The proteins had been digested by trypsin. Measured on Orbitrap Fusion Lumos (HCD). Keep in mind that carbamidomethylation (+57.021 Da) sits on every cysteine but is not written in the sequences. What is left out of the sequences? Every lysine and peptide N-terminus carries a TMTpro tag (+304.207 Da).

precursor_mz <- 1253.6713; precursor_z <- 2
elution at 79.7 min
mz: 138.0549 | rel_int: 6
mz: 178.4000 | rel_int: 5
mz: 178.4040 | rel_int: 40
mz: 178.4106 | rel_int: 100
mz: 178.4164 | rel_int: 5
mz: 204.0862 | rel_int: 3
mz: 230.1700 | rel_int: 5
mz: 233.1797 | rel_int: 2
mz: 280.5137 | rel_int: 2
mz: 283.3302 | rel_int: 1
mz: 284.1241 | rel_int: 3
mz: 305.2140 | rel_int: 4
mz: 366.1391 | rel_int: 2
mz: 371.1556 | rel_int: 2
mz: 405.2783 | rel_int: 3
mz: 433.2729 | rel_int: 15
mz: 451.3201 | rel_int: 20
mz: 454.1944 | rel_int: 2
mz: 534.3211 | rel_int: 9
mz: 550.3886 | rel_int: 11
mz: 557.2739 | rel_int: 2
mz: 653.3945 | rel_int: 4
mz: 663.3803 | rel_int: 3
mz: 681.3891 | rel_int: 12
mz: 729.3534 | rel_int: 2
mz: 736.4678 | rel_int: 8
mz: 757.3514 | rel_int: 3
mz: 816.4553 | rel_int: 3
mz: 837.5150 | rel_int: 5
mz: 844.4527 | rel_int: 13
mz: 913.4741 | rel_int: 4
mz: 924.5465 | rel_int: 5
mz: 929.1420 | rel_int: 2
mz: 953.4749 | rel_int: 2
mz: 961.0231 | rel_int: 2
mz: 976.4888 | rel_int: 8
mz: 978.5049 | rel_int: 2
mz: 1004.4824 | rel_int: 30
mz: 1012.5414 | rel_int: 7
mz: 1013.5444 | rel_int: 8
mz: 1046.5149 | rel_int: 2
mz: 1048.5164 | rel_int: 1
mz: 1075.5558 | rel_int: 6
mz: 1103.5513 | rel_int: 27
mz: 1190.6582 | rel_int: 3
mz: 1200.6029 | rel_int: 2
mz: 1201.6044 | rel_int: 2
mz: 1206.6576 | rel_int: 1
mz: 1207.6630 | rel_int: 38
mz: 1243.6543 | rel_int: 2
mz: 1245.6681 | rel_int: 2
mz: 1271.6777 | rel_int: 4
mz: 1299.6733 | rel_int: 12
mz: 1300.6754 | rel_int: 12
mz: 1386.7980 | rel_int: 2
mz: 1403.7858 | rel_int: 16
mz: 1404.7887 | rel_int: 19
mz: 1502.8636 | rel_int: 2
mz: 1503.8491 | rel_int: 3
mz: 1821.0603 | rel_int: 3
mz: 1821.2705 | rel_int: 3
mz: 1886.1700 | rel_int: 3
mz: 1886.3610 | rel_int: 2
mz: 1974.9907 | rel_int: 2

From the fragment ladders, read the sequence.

The precursor m/z of 1253.6713 at charge 2+ translates to a neutral mass of 2505.328 Da.

y series, C-terminal residue first, counted from water plus a proton (19.018):
y1 451.3201: +432.3023 = K(+304.21)
y2 550.3886: +99.0685 = V
y3 736.4678: +186.0792 = W
y4 837.5150: +101.0472 = T
y5 924.5465: +87.0315 = S
y? 1207.6630: +283.1165 = tentatively P + W, order unknown
y? 1403.7858: +196.1228 = tentatively P + V, order unknown
y? 1502.8636: +99.0778 = V
From the last y ion to the whole peptide (MH+): 1003.47 = a gap, not read here

b series, read from the N-terminus, beginning at a proton (1.007):
b1 433.2729: +432.2656 = Q with the terminal +304.21
b2 534.3211: +101.0482 = T
b3 681.3891: +147.0680 = F
b4 844.4527: +163.0636 = Y
b5 1004.4824: +160.0297 = C(+57.02)
b6 1103.5513: +99.0689 = V
b7 1200.6029: +97.0516 = P
b8 1299.6733: +99.0704 = V

Result: QTFYCVPV[283.1165 Da]STWVK, incomplete where a mass is shown.

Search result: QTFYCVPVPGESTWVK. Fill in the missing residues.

PGE accounts for the 283.1165 gap (calc. 283.117).
Its calculated mass is 2505.322 Da, and the precursor gives 2505.328.

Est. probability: 0.99
Peak labels:
284.1241: internal-PGE
305.2140: intact tag
371.1556: internal-PGES
405.2783: a1
433.2729: b1
451.3201: y1
534.3211: b2
550.3886: y2
653.3945: a3
663.3803: b3-H2O
681.3891: b3
736.4678: y3
816.4553: a4
837.5150: y4
844.4527: b4
913.4741: y13^2
924.5465: y5
976.4888: a5
978.5049: y14-NH3^2
1004.4824: b5
1075.5558: a6
1103.5513: b6
1200.6029: b7
1201.6044: b7 13C
1207.6630: y8
1271.6777: a8
1299.6733: b8
1300.6754: b8 13C
1403.7858: y10
1404.7887: y10 13C
1502.8636: y11